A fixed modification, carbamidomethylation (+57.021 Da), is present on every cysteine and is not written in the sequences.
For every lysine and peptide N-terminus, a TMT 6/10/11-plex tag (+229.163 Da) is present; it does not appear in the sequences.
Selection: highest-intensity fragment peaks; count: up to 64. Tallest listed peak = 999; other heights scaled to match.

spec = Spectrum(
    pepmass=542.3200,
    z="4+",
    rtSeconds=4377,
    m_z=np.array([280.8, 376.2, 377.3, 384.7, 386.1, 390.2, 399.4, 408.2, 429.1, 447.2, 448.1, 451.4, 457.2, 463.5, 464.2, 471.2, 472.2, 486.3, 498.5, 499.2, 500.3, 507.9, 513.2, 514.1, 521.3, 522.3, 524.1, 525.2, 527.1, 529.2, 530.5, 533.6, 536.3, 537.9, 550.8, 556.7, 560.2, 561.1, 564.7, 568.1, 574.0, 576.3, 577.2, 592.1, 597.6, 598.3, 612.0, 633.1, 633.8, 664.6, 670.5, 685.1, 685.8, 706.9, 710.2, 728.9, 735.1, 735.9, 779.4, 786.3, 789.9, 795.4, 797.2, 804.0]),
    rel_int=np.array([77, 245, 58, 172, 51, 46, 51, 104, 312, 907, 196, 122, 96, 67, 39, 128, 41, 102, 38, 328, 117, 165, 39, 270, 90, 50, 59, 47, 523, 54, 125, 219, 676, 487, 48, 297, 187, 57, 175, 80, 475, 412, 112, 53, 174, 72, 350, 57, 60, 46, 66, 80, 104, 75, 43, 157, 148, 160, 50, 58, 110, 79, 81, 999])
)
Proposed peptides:
- GVIPNSFAHIFGHIAK [almost certain]
Formula: C97[13C]8H162N24[15N]2O23
Precursor mass error: -0.3 ppm
Explained intensity: 66%
Bond coverage: 10 of 15
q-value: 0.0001
Precursor neutral mass: 2165.251 Da
Order taken from the database: G1-V2, P4-N5, H9-F11, G12-H13
Marked peaks:
* 376.2 = y(1)
* 377.3 = y(1) M+1
* 384.7 = y(8)^3+
* 386.1 = b(2)
* 408.2 = y(9)^3+
* 429.1 = y(2)-H2O
* 447.2 = y(2)
* 448.1 = y(2) M+1
* 457.2 = y(10)^3+
* 471.2 = a(3)
* 486.3 = y(11)^3+
* 499.2 = b(3)
* 500.3 = b(3) M+1
* 536.3 = b(13)^3+
* 537.9 = prec-H2O^4+
* 556.7 = y(13)^3+
* 560.2 = y(3)
* 561.1 = y(3) M+1
* 574.0 = b(14)^3+
* 576.3 = y(8)^2+
* 612.0 = y(9)^2+
* 685.8 = y(10)^2+
* 706.9 = b(11)^2+
* 728.9 = y(11)^2+
* 779.4 = b(6)-H2O
* 797.2 = b(6)
* 804.0 = b(13)^2+

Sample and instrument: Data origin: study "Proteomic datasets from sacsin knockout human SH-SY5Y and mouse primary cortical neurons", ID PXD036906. Taxon: Mus musculus. The proteins underwent trypsin digestion. Method used for fragmentation: CID. Expect fragment mass errors of up to 0.5 m/z.